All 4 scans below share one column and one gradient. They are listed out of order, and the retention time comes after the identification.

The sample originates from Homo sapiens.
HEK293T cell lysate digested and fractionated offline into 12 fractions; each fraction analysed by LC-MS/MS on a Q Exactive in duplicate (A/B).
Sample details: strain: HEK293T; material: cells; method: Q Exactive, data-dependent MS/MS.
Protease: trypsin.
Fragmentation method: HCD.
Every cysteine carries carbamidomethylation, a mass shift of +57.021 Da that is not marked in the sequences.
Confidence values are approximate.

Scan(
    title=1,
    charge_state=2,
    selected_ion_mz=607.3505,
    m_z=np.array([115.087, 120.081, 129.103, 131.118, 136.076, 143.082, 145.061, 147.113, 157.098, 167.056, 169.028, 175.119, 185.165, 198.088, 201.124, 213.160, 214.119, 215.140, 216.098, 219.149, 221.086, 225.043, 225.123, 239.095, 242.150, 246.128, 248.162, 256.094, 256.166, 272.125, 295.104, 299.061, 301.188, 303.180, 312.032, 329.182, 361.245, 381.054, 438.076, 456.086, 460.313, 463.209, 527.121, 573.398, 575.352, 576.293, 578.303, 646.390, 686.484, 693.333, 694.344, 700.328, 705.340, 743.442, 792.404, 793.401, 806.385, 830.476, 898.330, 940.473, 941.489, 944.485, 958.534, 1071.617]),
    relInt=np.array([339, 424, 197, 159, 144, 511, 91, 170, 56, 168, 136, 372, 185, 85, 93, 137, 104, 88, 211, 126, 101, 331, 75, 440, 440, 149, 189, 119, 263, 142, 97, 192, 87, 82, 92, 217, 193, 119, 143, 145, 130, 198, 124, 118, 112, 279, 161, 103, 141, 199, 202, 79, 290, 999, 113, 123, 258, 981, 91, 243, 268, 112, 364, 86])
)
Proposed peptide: [+43.0058]-VLQSPATTVVR
Reliability: almost certain, 99%
Ion assignments: 175.119 y1; 575.352 y5; 646.390 y6; 743.442 y7; 830.476 y8; 958.534 y9; 1071.617 y10; 143.082 b1; 256.166 b2; 115.087 a1; 329.182 int(LQS)
Elution time: 140.4 minutes

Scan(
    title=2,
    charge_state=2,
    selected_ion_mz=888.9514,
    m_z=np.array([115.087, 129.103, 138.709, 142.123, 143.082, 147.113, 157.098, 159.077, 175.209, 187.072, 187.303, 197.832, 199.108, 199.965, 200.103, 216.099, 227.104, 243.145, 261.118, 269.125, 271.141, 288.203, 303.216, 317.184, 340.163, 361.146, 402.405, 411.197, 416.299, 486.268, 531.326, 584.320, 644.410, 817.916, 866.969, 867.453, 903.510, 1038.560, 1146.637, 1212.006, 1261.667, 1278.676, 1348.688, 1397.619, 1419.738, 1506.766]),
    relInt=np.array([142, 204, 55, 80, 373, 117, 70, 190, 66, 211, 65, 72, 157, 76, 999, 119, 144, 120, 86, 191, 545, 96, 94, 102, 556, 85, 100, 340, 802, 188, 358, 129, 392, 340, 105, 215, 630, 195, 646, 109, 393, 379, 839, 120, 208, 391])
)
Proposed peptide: [+43.0058]-VGASASDGSVCVLDLRK
Reliability: almost certain, 99%
Ion assignments: 147.113 y1; 303.216 y2; 416.299 y3; 531.326 y4; 644.410 y5; 903.510 y7; 1146.637 y10; 1261.667 y11; 1348.688 y12; 1419.738 y13; 1506.766 y14; 817.916 y16++; 143.082 b1; 200.103 b2; 271.141 b3; 129.103 y1-H2O; 340.163 b4-H2O; 411.197 b5-H2O; 115.087 a1; 243.145 a3; 159.077 int(AS); 216.099 int(GAS)
Elution time: 145.3 minutes

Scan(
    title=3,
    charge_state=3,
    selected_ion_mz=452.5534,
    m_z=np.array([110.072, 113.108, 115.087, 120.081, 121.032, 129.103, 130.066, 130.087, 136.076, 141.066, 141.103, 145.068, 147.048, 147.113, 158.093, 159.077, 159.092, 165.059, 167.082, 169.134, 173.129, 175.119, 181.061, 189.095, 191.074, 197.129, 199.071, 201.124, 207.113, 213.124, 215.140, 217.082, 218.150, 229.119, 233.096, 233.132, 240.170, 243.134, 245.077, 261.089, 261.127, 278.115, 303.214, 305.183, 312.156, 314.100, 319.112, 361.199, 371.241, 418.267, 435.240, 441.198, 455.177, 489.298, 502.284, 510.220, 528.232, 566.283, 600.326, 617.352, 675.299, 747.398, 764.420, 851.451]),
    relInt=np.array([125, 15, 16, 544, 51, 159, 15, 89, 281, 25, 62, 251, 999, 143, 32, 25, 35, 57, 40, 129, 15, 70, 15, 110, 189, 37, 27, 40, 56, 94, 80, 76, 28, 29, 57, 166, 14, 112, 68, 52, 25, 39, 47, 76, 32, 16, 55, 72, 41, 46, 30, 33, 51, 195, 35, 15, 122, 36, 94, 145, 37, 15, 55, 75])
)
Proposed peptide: M[+15.9949]LDESFQWRK
Reliability: almost certain, 99%
Ion assignments: 147.113 y1; 303.214 y2; 489.298 y3; 617.352 y4; 764.420 y5; 851.451 y6; 261.127 b2; 129.103 y1-H2O; 130.087 y1-NH3; 600.326 y4-NH3; 747.398 y5-NH3; 197.129 b2-CH4SO; 312.156 b3-CH4SO; 441.198 b4-CH4SO; 528.232 b5-CH4SO; 675.299 b6-CH4SO; 233.132 a2; 120.081 Imm-F; 159.092 Imm-W
Elution time: 110.8 minutes

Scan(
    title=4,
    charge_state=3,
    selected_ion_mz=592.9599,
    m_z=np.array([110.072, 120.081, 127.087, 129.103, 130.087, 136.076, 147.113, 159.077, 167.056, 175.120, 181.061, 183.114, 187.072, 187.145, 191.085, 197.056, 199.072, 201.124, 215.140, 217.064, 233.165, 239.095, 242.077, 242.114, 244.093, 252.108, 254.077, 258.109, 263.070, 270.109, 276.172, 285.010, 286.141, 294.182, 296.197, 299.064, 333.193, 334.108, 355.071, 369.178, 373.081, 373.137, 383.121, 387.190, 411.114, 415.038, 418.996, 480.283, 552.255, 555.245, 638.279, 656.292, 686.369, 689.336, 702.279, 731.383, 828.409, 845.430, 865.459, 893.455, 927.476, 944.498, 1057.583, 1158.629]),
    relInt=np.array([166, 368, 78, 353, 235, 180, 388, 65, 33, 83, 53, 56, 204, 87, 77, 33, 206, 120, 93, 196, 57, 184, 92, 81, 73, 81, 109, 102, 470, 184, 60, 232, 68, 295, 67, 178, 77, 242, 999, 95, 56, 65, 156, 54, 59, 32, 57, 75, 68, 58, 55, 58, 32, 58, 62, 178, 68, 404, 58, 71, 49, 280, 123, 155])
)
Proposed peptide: M[+15.9949]DAGEVTLVNHNSVFK
Reliability: almost certain, 99%
Ion assignments: 147.113 y1; 294.182 y2; 480.283 y4; 731.383 y6; 845.430 y7; 944.498 y8; 1057.583 y9; 1158.629 y10; 263.070 b2; 334.108 b3; 129.103 y1-H2O; 130.087 y1-NH3; 276.172 y2-H2O; 828.409 y7-NH3; 927.476 y8-NH3; 199.072 b2-CH4SO; 270.109 b3-CH4SO; 555.245 b6-CH4SO; 656.292 b7-CH4SO; 702.279 b7-H2O; 244.093 int(DAG); 258.109 int(AGE); 286.141 int(GEV); 373.137 int(DAGE); 387.190 int(GEVT); 110.072 Imm-H; 120.081 Imm-F
Elution time: 118.1 minutes